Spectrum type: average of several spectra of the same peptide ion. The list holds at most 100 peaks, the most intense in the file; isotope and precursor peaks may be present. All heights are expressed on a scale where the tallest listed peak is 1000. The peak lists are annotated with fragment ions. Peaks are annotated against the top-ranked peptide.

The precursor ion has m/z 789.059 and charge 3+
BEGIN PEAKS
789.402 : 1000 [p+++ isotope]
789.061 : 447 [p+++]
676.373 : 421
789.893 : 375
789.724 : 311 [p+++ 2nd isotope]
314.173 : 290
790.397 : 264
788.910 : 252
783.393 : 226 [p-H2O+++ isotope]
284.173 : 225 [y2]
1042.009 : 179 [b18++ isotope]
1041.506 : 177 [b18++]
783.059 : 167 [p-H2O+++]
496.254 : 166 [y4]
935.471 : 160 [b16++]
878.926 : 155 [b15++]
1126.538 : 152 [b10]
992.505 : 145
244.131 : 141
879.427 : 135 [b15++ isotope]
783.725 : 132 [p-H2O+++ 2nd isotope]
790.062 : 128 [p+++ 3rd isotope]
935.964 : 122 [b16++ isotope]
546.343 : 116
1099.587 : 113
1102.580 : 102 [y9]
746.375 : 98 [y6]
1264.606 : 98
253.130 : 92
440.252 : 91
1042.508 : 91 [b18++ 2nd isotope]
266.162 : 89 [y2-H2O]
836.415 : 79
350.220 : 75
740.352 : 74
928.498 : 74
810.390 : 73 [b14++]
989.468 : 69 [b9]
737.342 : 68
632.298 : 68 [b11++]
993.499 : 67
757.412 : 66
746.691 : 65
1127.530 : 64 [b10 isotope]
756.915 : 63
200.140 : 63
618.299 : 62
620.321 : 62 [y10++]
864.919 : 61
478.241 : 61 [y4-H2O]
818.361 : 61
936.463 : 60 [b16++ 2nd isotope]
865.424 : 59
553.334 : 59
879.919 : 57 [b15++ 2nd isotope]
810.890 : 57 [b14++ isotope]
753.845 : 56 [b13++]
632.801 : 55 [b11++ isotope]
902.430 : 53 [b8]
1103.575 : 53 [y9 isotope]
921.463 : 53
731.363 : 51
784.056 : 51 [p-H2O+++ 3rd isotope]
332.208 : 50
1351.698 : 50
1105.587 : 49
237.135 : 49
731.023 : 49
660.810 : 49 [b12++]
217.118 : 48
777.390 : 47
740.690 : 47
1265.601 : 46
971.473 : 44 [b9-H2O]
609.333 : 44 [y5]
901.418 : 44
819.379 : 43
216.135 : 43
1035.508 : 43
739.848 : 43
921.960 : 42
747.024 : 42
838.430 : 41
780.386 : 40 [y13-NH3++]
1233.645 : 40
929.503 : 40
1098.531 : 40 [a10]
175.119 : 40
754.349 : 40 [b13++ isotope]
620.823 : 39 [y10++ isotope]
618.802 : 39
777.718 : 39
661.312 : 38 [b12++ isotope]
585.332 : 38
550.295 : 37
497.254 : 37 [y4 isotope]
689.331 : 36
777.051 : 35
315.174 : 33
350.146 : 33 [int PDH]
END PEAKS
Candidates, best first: {"MRESGDILSHHGWLHLPDHK": 0.99}
Formula: C104H157N33O29S; Calculated mass: 2364.1546 Da; Order taken from the database: M1-L8, P17-D18, H19-K20

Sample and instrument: The biological source of the sample is Escherichia coli. Ion dissociation was performed by HCD.